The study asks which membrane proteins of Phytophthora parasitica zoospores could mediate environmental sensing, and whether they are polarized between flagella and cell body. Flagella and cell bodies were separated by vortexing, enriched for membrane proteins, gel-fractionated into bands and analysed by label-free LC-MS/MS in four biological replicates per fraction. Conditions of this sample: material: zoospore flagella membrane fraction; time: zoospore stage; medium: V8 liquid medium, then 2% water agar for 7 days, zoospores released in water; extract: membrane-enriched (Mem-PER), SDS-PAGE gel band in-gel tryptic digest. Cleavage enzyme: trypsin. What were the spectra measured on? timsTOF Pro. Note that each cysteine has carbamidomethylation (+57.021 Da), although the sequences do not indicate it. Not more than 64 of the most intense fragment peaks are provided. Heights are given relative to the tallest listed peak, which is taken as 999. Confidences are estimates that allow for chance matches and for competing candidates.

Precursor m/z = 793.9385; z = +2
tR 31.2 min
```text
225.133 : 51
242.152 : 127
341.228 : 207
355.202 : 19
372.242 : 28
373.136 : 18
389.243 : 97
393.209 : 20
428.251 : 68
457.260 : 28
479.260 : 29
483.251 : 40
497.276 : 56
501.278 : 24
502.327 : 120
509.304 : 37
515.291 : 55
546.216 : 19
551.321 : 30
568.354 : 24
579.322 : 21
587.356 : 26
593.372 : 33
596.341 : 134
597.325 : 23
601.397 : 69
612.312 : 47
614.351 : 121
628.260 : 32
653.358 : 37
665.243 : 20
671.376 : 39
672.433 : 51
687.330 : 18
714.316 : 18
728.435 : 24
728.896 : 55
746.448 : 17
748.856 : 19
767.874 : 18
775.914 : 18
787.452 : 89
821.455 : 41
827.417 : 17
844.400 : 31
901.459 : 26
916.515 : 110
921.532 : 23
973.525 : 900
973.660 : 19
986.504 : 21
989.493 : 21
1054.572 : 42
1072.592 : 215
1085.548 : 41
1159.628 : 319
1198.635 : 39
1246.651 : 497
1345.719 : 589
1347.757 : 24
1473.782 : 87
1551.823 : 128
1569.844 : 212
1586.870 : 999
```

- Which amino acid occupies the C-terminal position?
  Lysine, i.e. K.

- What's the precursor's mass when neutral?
  The expression (m/z − 1.00728) × 2 evaluates to 1585.862 Da.

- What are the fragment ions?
  389.243 -> y3 +ELK | 502.327 -> y4 +I | 601.397 -> y5 +V | 672.433 -> y6 +A | 787.452 -> y7 +D | 916.515 -> y8 +E | 973.525 -> y9 +G | 1072.592 -> y10 +V | 1159.628 -> y11 +S | 1246.651 -> y12 +S | 1345.719 -> y13 +V | 1473.782 -> y14 +Q | 242.152 -> b2 +LQ | 428.251 -> b4 +VS | 515.291 -> b5 +S | 614.351 -> b6 +V | 671.376 -> b7 +G | 1085.548 -> b11 | 1198.635 -> b12 +I | 1054.572 -> y10-H2O | 728.896 -> y14-NH3^2 | 497.276 -> b5-H2O | 596.341 -> b6-H2O | 597.325 -> b6-NH3 | 653.358 -> b7-H2O | 1586.870 -> precursor | 373.136 -> int(GEDA)

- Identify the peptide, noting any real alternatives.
  LQVSSVGEDAVIELK
P(correct): 99%
Alternative assignments: none

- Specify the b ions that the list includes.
  b2, b4, b5, b6, b7, b11 and b12.

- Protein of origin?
  NECAP PHear domain-containing protein (L914_11242, W2GJZ6), residues 45 to 59; it is shared, with other genes numbering 1.

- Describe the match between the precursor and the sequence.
  Calculated m/z: 793.9354; error: +3.9 ppm.

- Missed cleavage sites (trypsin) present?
  None.